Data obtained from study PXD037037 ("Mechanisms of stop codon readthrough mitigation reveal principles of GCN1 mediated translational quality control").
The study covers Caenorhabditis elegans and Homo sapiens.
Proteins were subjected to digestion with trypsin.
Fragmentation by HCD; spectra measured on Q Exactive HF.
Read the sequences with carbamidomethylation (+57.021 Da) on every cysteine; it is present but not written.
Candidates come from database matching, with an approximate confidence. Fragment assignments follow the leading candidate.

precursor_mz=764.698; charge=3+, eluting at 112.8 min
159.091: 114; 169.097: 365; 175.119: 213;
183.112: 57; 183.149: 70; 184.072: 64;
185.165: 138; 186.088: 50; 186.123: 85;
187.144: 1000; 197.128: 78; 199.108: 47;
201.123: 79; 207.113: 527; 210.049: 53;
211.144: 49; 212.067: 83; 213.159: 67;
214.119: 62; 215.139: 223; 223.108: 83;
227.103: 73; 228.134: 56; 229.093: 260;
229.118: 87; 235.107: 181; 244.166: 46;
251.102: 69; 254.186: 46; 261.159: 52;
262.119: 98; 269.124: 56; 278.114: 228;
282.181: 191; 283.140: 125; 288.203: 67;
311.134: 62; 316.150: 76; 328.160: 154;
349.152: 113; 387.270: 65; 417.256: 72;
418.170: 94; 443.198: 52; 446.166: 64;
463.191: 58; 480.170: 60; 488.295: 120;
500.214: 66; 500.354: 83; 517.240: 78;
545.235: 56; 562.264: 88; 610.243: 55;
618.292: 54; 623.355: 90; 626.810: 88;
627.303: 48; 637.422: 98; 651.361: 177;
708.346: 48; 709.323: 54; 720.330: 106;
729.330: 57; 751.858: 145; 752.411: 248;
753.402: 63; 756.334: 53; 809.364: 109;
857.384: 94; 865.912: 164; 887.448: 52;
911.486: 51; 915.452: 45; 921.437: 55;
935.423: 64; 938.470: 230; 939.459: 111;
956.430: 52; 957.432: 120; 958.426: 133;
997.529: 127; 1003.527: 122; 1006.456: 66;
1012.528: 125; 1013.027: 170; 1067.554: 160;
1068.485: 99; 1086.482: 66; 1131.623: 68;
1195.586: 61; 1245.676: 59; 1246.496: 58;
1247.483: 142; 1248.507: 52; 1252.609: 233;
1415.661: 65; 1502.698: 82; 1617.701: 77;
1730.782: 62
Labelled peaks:
| m/z | ion |
|---|---|
| 417.256 | y3 |
| 488.295 | y4 |
| 651.361 | y5 |
| 752.411 | y6 |
| 938.470 | y7 |
| 1195.586 | y9 |
| 1252.609 | y10 |
| 626.810 | y10^2 |
| 1415.661 | y11 |
| 708.346 | y11^2 |
| 1502.698 | y12 |
| 751.858 | y12^2 |
| 1617.701 | y13 |
| 809.364 | y13^2 |
| 1730.782 | y14 |
| 865.912 | y14^2 |
| 915.452 | y15^2 |
| 235.107 | b2 |
| 349.152 | b3 |
| 463.191 | b4 |
| 562.264 | b5 |
| 618.292 | y10-17^2 |
| 857.384 | y14-17^2 |
| 446.166 | b4-17 |
| 545.235 | b5-17 |
| 207.113 | a2 |
| 316.150 | int. LDS |
| 328.160 | int. NNV |
| 159.091 | immonium W |
Leading candidate: AYNNVLDSYGQEWTYANRK
Conf.: very high, 99%
Other possibilities: none in contention
Backbone bonds with an ion: 14 of 18
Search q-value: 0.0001
Protein: Sodium/potassium-transporting ATPase subunit alpha (eat-6, Q27461)
Protein positions: 867-885
Protein's organism: Caenorhabditis elegans
Residues whose order the peaks leave open: A1-Y2, Q11-E12, N17-K19